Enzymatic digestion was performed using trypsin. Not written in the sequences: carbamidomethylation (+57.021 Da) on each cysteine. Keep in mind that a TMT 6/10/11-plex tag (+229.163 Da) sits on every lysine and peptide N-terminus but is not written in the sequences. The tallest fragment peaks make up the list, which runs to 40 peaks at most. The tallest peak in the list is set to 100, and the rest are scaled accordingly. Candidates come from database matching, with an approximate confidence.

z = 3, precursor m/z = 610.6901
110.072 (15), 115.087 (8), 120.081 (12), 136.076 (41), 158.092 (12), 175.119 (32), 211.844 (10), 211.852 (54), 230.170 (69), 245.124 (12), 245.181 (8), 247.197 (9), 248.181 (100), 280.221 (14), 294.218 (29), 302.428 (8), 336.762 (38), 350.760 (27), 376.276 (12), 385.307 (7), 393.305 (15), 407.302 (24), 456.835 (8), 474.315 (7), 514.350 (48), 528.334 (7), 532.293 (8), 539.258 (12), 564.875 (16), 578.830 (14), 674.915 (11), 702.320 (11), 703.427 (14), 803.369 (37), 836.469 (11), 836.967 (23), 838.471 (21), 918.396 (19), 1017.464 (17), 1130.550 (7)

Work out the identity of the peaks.
* 136.076 = immonium Y
* 158.092 = y1-NH3
* 175.119 = y1
* 230.170 = whole tag
* 245.124 = y2-NH3
* 294.218 = b1++
* 350.760 = b2++
* 407.302 = b3++
* 456.835 = b4++
* 514.350 = b5++
* 539.258 = y5
* 564.875 = b6++
* 674.915 = b8++
* 702.320 = y6
* 703.427 = b9++
* 803.369 = y7
* 918.396 = y8
* 1017.464 = y9
* 1130.550 = y10

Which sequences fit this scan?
{"KIIVDTYGGYSR": "high"}

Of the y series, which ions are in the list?
y1, y5, y6, y7, y8, y9 and y10.

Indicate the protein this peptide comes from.
S-adenosylmethionine synthase (metK, Q31KC6), residues 267 to 278 (shared; other genes: 1).

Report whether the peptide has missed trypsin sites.
1 altogether: after K1.